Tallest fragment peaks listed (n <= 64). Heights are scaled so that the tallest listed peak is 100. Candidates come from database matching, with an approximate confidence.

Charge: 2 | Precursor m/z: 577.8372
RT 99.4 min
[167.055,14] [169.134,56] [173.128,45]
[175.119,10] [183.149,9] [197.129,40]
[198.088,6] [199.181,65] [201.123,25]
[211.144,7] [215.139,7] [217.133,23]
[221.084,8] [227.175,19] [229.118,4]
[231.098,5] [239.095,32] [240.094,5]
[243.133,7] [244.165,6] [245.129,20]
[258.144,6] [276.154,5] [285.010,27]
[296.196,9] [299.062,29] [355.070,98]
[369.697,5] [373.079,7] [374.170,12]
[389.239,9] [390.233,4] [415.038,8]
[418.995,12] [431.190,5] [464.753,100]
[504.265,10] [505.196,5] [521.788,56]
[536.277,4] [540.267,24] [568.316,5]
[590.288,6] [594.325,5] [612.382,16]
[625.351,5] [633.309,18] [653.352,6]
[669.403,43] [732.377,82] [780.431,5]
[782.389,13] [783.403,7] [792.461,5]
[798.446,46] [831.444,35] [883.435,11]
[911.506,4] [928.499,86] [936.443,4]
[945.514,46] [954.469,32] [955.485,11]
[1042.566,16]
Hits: {"IIPVVEDIEK": "firm"}
Mods: none | Molecular formula: C53H91N11O17 | Error: +0.4 ppm | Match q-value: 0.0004 | Taxon: Aquifex aeolicus | Residues whose order the peaks leave open: E9-K10
Peak annotations:
y2: 276.154
y3: 389.239
y4: 504.265
y5: 633.309
y6: 732.377
y7: 831.444
y8: 928.499
y8++: 464.753
b2: 227.175
y2-H2O: 258.144
a2: 199.181
internal-PVV: 296.196
internal-PVVED: 540.267
internal-PVVEDI: 653.352
Likely also present: IPFEGPIAGVR, 2+, precursor 578.33. Ions: y1 175.119, b2 211.144, y6 612.382, y7 669.403, y8 798.446, y9 945.514, y10 1042.566

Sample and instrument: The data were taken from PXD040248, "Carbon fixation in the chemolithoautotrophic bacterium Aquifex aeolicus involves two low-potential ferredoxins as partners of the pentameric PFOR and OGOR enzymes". Organism(s): Aquifex aeolicus. Recorded for this sample: strain: VF5; material: cells; medium: SME mineral medium with H2/CO2 and thiosulfate; time: late exponential phase; extract: soluble fraction. The proteins had been digested by trypsin. Run on Q Exactive, fragmented with HCD.